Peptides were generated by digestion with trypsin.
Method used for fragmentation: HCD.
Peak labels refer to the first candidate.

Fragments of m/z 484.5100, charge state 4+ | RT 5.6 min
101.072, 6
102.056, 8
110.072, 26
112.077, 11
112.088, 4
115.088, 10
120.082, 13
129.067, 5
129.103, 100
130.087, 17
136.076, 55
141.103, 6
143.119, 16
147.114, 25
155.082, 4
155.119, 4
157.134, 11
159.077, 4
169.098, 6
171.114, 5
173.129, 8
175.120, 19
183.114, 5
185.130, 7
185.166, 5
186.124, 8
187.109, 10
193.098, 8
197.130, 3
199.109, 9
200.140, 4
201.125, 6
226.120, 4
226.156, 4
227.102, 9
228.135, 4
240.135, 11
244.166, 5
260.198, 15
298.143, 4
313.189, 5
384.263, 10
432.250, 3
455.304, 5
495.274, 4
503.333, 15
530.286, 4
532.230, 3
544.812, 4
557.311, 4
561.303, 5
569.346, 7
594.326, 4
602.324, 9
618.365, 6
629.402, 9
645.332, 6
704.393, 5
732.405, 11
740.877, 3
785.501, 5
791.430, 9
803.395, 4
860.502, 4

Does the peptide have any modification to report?
Yes, record deamidation on N14.

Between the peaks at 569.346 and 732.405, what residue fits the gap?
Gap 163.059: tyrosine (Y), residue mass 163.063.

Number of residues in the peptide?
18 amino acid residues.

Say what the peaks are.
102.056: imm E; 112.088: imm R-NH3; 129.103: y1-H2O; 130.087: y1-NH3; 136.076: imm Y; 147.114: y1; 183.114: b2-NH3; 200.140: b2; 260.198: y2; 313.189: int(LAAG); 384.263: b4; 455.304: b5; 495.274: y8++; 503.333: y4; 544.812: y9++; 569.346: b7; 602.324: b12++; 618.365: y5; 732.405: b8; 740.877: y13++; 803.395: y15-NH3++; 860.502: y7

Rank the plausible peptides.
KALAAGGYDVEKNN[Deamidated]SRIK 85%; something else 15%
Likely co-fragmented peptide: GKGGVTGSPEASISGSKGDLK, 4+, precursor 483.76. Ions: 186.124: b2; 432.250: y4; 557.311: b7; 704.393: y7; 791.430: y8